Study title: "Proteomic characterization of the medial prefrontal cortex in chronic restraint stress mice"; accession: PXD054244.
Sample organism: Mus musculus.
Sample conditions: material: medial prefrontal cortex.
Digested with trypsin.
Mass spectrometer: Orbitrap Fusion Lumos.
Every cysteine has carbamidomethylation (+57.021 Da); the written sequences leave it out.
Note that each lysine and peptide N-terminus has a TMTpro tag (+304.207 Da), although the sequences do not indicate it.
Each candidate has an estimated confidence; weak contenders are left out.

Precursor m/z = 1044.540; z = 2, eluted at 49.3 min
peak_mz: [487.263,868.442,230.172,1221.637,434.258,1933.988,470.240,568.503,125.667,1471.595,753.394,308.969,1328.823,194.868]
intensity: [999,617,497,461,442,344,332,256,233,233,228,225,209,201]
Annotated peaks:
m/z 434.258: b1
m/z 470.240: y4-NH3
m/z 487.263: y4
m/z 868.442: b5
Candidate: ETAFDILQYSEPQSR
Certainty: 0.60
Close rivals: other (prob. 0.40)